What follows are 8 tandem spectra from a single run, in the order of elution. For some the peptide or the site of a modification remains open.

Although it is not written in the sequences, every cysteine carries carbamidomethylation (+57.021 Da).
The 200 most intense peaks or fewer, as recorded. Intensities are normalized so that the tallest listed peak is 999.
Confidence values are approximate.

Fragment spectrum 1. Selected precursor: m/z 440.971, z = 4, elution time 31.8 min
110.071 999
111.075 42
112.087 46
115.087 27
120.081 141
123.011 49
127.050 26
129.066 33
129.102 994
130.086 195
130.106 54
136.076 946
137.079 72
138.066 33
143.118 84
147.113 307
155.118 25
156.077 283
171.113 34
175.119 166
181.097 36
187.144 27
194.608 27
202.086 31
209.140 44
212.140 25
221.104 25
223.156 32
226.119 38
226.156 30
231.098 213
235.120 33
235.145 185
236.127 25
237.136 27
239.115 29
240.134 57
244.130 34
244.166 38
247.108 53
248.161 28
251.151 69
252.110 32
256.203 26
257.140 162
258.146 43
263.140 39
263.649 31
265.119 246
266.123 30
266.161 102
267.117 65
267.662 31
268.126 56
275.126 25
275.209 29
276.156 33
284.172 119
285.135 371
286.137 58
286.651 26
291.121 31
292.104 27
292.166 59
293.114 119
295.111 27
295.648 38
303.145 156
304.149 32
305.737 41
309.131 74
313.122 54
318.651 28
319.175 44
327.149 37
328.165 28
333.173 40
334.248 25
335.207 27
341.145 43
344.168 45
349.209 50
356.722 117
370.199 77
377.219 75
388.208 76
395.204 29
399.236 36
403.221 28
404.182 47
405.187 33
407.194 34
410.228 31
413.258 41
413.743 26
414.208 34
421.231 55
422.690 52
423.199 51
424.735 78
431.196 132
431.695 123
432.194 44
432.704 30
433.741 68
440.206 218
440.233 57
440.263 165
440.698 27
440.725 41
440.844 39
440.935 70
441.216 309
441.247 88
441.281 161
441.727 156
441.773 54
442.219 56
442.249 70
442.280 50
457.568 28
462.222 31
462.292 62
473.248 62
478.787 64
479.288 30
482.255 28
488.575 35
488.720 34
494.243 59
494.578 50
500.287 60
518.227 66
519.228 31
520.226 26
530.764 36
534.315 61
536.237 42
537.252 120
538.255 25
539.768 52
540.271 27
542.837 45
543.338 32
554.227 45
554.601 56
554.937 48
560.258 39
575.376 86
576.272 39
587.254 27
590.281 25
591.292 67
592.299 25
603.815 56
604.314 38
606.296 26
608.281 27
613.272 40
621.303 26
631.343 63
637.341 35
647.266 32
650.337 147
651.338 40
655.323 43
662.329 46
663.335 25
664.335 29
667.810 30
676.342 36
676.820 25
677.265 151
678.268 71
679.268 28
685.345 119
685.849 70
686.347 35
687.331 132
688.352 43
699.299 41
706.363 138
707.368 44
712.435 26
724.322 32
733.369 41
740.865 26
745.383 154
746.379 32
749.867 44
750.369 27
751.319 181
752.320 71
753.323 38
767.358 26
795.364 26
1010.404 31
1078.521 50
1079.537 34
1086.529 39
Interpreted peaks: imm(H) at 110.07, y1-18 at 129.10, imm(Y) at 136.08, y1 at 147.11, y1-17 at 130.09, a2 at 235.15, y6 at 706.36, y2 at 284.17, y11(2+) at 685.35, y2-18 at 266.16, internal IHH at 388.21, imm(Y) iso1 at 137.08, y11(2+) iso1 at 685.85, y8-18(2+) at 473.25, y4 at 534.32, internal GDI at 286.14, y10(2+) at 603.82, y13(3+) at 554.60, y3 at 421.23, y1-18 iso1 at 130.11, y9(2+) at 539.77, internal GDIH at 423.20, y9 at 1078.52, y13(3+) iso1 at 554.94, y12(2+) at 749.87, y6 iso1 at 707.37, y6-18 at 688.35, imm(H) iso1 at 111.08, internal EYKD at 536.24, b5-18(2+) at 333.17, b2 at 263.14, y10(2+) iso1 at 604.31, y9-18(2+) at 530.76, y11-18(2+) at 676.34, y11(2+) iso2 at 686.35, internal YKD at 407.19, y4(2+) at 267.66, y8(2+) at 482.26, y3-18 at 403.22, y12(2+) iso1 at 750.37, y9(2+) iso1 at 540.27, y12-18(2+) at 740.87, y6(3+) at 236.13
ID: VYEYKDEKGDIHHK (0.99)
Molecular formula: C79H117N21O25
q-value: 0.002
Measured neutral mass: 1759.855 Da

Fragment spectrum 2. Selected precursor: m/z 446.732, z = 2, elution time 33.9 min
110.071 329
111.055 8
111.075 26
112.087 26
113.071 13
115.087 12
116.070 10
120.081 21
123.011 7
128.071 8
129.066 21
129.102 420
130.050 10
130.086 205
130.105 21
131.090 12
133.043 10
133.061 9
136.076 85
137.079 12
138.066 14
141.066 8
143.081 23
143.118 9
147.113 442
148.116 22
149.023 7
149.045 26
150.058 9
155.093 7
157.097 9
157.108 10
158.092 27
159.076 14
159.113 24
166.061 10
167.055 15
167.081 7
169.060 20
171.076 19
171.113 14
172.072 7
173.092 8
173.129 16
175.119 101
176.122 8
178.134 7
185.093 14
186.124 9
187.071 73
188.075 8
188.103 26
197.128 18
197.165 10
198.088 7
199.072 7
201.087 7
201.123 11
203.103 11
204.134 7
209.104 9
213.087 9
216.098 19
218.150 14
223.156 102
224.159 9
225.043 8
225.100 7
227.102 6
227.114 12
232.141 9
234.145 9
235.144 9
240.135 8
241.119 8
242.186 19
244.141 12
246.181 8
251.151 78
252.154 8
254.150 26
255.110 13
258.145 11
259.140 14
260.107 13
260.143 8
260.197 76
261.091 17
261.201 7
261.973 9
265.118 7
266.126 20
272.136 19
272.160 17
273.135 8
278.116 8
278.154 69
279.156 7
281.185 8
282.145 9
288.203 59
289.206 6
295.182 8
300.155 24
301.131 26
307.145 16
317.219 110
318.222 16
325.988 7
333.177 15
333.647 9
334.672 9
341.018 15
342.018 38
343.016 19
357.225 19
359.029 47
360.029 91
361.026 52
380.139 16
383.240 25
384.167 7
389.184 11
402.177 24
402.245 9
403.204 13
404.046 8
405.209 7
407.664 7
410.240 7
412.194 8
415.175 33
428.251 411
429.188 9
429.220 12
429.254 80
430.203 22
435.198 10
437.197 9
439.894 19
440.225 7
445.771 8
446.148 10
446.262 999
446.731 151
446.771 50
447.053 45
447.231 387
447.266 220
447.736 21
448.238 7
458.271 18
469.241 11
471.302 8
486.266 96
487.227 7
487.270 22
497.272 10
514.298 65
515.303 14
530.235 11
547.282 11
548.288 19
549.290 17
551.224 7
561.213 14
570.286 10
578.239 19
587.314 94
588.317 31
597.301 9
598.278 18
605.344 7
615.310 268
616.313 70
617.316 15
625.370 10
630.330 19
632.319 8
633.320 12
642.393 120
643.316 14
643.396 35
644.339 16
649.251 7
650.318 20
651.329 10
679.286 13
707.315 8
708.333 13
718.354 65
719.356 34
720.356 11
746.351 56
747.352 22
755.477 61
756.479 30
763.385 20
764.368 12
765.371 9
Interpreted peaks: y1 at 147.11, y1-18 at 129.10, b5 at 615.31, y1-17 at 130.09, parent(2+) at 446.73, b4 at 486.27, a5 at 587.31, b5 iso1 at 616.31, y2 at 278.15, a6 at 718.35, b6 at 746.35, a6 iso1 at 719.36, a5 iso1 at 588.32, imm(R-17) at 112.09, b4 iso1 at 487.27, y1 iso1 at 148.12, b6 iso1 at 747.35, y1-18 iso1 at 130.11, b3 at 357.23, b5-17 at 598.28, a4 at 458.27, b5 iso2 at 617.32, y4-17(2+) at 260.11, y1-17 iso1 at 131.09, b2 at 244.14, b2-17 at 227.11, y3-18 at 389.18, b4-17 at 469.24, a6 iso2 at 720.36, b5-18 at 597.30, y2-18 at 260.14, y2 iso1 at 279.16
ID: RSLEEMK (0.50)
Measured neutral mass: 891.449 Da

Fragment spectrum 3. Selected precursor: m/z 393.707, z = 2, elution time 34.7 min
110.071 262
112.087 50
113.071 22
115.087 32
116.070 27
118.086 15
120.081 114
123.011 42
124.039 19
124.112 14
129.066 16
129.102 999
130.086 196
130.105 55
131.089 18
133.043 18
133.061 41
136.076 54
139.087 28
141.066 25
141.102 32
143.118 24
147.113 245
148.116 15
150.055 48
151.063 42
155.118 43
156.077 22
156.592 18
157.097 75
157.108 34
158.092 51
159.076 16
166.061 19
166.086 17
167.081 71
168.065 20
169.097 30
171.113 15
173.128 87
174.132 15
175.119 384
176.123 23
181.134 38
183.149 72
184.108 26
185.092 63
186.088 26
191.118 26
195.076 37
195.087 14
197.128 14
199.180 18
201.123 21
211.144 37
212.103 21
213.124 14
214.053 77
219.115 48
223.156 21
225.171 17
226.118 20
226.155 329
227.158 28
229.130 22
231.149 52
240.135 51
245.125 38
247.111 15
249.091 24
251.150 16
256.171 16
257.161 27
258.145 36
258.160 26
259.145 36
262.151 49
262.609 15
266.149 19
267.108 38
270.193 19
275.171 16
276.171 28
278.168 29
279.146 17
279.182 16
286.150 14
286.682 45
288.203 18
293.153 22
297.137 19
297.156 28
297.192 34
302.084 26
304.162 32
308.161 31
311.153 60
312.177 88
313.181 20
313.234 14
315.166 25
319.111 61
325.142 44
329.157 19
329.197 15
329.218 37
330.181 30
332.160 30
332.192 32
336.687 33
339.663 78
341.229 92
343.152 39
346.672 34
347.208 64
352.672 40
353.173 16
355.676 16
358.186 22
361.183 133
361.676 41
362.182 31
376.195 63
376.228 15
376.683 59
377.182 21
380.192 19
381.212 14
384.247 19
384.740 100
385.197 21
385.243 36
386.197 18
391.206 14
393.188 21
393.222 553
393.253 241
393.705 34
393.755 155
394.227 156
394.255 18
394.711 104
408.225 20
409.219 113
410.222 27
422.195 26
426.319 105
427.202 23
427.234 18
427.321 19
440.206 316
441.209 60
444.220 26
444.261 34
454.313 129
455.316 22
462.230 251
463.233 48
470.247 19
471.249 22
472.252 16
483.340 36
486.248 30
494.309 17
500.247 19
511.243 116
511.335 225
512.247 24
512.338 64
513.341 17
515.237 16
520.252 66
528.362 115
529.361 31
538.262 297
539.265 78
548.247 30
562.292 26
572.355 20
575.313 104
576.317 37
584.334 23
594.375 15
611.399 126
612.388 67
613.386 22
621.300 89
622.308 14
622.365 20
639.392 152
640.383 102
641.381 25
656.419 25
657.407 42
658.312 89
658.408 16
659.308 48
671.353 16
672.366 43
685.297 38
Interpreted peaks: y1 at 175.12, y4 at 462.23, y3 at 361.18, y5 at 575.31, y1-17 at 158.09, imm(R-17) at 112.09, y4 iso1 at 463.23, y6 at 672.37, b2-17 at 195.08, y5 iso1 at 576.32, a3 at 297.19, y1-18 at 157.11, y6(2+) at 336.69, y2 at 304.16, b3-17 at 308.16, y4-18 at 444.22, a2 at 184.11, y1 iso1 at 176.12, b2 at 212.10, parent-17(2+) at 385.20, b4-18 at 408.23, y2-18 at 286.15
ID: NPITGER (0.90)
Molecular formula: C32H55N11O12
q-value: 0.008
Measured neutral mass: 785.399 Da
Probably mixed in: RLAIGQK (2+, m/z 393.25): y1 at 147.11, b2 at 270.19, y2 at 275.17, y3 at 332.19, b3 at 341.23, b4 at 454.31, b5 at 511.34, b6 at 639.39

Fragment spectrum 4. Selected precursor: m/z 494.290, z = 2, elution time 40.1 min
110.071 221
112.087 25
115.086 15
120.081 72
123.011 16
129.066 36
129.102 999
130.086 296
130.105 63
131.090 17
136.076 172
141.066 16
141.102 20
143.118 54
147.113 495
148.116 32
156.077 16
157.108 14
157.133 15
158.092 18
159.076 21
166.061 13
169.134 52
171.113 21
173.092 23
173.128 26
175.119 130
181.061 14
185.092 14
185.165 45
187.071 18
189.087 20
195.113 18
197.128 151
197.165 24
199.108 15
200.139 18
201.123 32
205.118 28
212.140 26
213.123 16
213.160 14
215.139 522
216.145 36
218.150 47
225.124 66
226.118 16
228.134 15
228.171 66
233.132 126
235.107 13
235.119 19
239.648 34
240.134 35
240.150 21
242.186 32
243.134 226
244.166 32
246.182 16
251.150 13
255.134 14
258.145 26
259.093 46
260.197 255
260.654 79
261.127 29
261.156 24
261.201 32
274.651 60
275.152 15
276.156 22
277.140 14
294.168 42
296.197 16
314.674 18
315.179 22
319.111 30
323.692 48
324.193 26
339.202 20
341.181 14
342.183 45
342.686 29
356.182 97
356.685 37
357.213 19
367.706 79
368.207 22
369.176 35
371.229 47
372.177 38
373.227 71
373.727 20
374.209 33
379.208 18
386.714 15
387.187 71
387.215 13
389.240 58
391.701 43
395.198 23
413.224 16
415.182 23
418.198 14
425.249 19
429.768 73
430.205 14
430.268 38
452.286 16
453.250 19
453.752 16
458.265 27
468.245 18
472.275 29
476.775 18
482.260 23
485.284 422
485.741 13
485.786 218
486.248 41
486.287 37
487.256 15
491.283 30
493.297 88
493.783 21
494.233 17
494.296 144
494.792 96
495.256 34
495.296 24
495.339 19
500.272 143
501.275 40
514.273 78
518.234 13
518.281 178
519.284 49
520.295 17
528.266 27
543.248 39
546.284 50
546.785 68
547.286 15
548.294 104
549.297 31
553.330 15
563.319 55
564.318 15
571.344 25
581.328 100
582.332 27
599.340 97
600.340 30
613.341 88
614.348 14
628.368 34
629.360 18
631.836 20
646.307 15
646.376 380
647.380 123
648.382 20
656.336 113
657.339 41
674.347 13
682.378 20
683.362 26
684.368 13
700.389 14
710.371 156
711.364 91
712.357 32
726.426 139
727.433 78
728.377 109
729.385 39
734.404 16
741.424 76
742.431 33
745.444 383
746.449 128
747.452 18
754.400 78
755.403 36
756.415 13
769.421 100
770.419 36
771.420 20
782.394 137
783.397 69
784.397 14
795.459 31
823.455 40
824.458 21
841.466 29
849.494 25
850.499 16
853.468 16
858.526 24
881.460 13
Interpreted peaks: y1-18 at 129.10, a2 at 215.14, y1 at 147.11, parent-18(2+) at 485.28, y6 at 745.44, y5 at 646.38, y1-17 at 130.09, y2 at 260.20, b2 at 243.13, parent-18(2+) iso1 at 485.79, y4 at 518.28, b6-18 at 710.37, y4-18 at 500.27, y6 iso1 at 746.45, y5 iso1 at 647.38, b6 at 728.38, b5-18 at 581.33, b6-17(2+) at 356.18, b5 at 599.34, y7(2+) at 429.77, y6(2+) at 373.23, internal KEE at 387.19, internal VK at 228.17, b2-18 at 225.12, y1-18 iso1 at 130.11, y3 at 389.24, y4 iso1 at 519.28, y5(2+) at 323.69, y3-18 at 371.23, internal EE at 259.09, internal LV-28 at 185.17, b7-18 at 823.46, y4-18 iso1 at 501.28, b6 iso1 at 729.39, y7(2+) iso1 at 430.27, internal EEI at 372.18, b6-17(2+) iso1 at 356.69, parent-18(2+) iso2 at 486.29, a2 iso1 at 216.15, internal KE-18 at 240.13, internal KEE-18 at 369.18, y5-18 at 628.37, y2-18 at 242.19, y1 iso1 at 148.12, b5 iso1 at 600.34, b7 at 841.47, b5-18 iso1 at 582.33, y5(2+) iso1 at 324.19, internal KE at 258.15, a5 at 571.34, y7 at 858.53, y5-17(2+) at 315.18, b7-18 iso1 at 824.46, internal VKE-18 at 339.20, y5 iso2 at 648.38, y6(2+) iso1 at 373.73, internal VKE at 357.21, y6 iso2 at 747.45, y1-17 iso1 at 131.09, b4-18 at 452.29, internal LV at 213.16, a6 at 700.39
ID: ELVKEEIK (0.98)
Molecular formula: C44H78N10O15
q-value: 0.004
Measured neutral mass: 986.565 Da

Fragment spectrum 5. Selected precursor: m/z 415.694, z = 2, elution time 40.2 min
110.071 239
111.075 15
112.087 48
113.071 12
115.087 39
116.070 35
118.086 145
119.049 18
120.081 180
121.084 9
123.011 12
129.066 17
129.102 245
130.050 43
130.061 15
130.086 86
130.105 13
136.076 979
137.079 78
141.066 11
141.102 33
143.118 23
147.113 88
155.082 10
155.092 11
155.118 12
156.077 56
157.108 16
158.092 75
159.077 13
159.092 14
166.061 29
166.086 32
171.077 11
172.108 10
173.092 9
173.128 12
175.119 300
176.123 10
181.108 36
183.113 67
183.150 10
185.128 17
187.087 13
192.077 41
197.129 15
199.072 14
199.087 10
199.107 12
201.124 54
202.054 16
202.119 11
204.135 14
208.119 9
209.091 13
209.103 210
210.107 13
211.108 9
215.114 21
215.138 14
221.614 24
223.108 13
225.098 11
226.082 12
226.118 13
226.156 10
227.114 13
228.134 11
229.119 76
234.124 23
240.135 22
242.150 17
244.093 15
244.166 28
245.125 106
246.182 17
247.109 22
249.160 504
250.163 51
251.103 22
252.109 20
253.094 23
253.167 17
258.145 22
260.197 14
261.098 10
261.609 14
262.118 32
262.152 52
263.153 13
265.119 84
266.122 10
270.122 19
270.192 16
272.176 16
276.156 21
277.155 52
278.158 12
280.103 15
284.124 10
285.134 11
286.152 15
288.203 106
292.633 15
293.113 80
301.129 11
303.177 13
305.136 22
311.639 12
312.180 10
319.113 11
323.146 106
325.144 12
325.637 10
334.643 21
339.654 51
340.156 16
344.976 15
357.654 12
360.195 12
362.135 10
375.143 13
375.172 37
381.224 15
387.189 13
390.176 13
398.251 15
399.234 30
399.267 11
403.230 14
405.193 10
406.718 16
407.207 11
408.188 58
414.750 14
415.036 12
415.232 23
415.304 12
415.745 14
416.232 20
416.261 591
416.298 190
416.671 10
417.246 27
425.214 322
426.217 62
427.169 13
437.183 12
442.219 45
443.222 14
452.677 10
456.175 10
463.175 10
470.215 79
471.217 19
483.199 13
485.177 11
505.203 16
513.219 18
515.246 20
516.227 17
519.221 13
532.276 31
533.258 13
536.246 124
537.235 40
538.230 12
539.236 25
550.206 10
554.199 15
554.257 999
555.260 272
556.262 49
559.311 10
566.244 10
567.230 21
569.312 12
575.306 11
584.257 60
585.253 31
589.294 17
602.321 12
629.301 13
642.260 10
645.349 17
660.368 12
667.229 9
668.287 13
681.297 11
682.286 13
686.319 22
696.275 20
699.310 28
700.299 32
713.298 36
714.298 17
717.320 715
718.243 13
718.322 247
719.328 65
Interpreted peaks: no ion series assigned
ID: unknown
Measured neutral mass: 829.373 Da

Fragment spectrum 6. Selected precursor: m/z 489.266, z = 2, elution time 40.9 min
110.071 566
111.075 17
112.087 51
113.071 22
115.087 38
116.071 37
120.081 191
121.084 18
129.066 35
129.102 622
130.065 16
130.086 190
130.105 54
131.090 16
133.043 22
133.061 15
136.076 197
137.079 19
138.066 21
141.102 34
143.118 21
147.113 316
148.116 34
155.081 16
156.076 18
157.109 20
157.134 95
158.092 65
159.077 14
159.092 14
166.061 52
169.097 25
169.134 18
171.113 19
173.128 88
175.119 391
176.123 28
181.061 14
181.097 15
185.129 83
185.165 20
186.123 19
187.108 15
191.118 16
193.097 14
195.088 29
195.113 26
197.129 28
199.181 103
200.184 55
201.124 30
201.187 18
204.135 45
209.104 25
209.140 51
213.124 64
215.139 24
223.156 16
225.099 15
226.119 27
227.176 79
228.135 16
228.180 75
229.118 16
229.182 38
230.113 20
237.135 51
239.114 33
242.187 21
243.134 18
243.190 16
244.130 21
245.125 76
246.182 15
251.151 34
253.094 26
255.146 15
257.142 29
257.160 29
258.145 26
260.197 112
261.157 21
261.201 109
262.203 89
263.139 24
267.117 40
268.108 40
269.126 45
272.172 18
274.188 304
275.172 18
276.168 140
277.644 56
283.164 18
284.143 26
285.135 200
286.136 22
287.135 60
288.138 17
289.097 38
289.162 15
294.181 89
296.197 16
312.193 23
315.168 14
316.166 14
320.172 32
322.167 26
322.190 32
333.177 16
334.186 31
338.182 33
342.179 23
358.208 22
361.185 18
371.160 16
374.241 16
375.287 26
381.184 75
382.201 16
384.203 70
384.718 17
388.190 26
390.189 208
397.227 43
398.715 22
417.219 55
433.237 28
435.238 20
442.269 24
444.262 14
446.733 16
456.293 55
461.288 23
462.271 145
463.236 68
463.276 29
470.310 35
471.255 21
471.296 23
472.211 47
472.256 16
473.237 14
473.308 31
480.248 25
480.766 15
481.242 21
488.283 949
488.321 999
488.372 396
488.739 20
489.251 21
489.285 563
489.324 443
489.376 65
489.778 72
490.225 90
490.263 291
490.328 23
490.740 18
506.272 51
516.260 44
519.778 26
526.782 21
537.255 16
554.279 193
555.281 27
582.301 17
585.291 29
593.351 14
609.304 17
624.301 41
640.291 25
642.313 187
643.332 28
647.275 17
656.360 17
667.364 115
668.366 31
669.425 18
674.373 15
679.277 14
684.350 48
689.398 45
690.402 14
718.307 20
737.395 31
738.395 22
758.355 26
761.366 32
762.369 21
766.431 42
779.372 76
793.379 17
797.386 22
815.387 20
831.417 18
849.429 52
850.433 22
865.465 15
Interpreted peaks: y1-18 at 129.10, y1 at 147.11, imm(F) at 120.08, y1-17 at 130.09, y4 at 462.27, y2 at 294.18, y1-18 iso1 at 130.11, y8 at 849.43, b7 at 684.35, y7 at 689.40, b5 at 516.26, y1 iso1 at 148.12, y4 iso1 at 463.28, imm(C(cam)) at 133.04, y8 iso1 at 850.43, b8 at 831.42, imm(F) iso1 at 121.08, a7 at 656.36, y1-17 iso1 at 131.09, y4-18 at 444.26, y7 iso1 at 690.40
ID: KCGAVPAFK (0.65)
Measured neutral mass: 976.517 Da

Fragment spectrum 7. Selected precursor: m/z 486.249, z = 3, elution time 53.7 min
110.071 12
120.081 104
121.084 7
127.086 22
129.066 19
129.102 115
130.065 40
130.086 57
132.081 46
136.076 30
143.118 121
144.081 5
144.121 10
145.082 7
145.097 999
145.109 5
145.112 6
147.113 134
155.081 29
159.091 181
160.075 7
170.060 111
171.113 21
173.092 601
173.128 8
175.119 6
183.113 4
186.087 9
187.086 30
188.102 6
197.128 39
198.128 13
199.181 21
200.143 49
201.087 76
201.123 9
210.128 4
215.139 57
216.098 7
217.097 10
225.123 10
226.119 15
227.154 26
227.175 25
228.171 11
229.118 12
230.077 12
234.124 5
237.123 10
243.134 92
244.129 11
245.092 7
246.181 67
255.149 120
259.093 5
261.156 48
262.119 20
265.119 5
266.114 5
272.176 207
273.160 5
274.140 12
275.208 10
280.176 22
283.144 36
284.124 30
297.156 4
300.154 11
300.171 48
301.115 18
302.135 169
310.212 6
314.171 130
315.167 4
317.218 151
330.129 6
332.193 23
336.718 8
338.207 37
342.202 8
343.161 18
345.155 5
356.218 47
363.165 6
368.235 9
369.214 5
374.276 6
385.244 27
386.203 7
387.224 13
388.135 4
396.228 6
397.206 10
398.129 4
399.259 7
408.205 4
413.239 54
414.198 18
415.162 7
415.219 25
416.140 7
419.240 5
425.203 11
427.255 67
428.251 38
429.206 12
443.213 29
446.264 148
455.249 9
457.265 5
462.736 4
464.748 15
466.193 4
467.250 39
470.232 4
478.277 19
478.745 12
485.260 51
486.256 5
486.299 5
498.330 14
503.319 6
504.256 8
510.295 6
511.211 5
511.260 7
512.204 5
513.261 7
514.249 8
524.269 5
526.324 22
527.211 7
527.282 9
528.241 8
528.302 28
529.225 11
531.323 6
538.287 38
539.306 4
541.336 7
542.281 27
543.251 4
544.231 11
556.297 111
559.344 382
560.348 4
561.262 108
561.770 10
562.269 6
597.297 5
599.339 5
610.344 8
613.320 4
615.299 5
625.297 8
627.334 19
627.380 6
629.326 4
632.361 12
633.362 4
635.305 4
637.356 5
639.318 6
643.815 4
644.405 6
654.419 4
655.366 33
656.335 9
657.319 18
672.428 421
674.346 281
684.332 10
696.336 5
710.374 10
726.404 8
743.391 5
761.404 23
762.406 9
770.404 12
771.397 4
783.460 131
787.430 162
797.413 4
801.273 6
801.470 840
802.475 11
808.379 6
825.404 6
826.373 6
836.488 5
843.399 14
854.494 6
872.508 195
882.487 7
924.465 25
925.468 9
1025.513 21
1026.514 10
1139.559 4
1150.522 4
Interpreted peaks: y1 at 147.11, a2 at 143.12, y1-18 at 129.10, imm(F) at 120.08, y1-17 at 130.09, b3-18 at 300.17, imm(Y) at 136.08, y7 at 924.47, y6 at 761.40, b2 at 171.11, y8 at 1025.51, y5 at 632.36, y2 at 275.21, y8 iso1 at 1026.51, a2 iso1 at 144.12, y6 iso1 at 762.41, y7 iso1 at 925.47, y8-18(2+) at 504.26, y8(2+) at 513.26, imm(F) iso1 at 121.08, y4 at 503.32, y3 at 374.28, y6-18 at 743.39, b6 at 696.34, y5 iso1 at 633.36, y7(2+) at 462.74, y9 at 1139.56, y10-17(2+) at 635.31, y10(2+) at 643.82
ID: GLFNTYEEEVKK (0.90)
Molecular formula: C66H101N15O22
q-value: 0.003
Measured neutral mass: 1455.725 Da

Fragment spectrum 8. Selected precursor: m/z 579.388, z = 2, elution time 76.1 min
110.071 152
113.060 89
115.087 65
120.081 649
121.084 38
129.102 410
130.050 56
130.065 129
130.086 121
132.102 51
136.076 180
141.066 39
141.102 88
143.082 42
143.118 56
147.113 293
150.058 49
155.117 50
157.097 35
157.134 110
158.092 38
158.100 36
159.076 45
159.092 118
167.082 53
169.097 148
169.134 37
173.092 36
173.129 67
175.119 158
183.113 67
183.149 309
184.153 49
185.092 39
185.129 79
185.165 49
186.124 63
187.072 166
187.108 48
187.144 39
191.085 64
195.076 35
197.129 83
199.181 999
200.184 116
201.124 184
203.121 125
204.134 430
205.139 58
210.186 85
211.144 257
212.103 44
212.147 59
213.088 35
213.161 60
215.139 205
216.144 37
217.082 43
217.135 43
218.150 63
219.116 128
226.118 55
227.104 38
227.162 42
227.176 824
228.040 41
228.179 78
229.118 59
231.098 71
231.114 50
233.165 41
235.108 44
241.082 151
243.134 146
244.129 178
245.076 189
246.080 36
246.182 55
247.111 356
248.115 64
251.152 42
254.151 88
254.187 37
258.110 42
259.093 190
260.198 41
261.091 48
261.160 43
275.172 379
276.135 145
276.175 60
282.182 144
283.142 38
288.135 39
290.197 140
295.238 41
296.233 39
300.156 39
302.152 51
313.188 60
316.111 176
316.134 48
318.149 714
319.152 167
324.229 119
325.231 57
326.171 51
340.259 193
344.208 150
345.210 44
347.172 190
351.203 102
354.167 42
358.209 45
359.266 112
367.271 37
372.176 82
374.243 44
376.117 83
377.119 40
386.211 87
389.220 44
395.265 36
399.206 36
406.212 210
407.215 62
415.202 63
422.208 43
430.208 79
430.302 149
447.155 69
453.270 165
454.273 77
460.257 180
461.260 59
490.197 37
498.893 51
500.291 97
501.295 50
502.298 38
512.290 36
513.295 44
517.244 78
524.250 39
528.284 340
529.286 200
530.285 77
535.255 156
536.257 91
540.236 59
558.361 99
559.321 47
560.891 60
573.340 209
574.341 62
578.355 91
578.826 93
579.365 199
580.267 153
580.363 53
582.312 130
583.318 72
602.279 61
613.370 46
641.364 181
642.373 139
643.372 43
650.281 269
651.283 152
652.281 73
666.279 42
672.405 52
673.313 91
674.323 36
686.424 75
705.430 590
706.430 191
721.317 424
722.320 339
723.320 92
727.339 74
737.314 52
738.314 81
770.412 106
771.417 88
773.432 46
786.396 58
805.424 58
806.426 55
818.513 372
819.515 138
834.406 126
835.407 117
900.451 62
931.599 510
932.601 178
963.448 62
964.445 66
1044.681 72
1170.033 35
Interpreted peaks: no ion series assigned
ID: no peptide assigned
Measured neutral mass: 1156.761 Da
Seems to contain ions of: M(+15.99)VAPIIEELADEMAGK (3+, m/z 578.29): y1 at 147.11, y2 at 204.13, b2 at 247.11, y3 at 275.17, b3 at 318.15, y4 at 406.21, b4 at 415.20, b5 at 528.28, y5 at 535.26, y6 at 650.28, y7 at 721.32, b7 at 770.41, y8 at 834.41, y9 at 963.45

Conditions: Cleavage enzyme: trypsin. Tandem mass spectra were obtained on Orbitrap Exploris 480 by means of HCD fragmentation.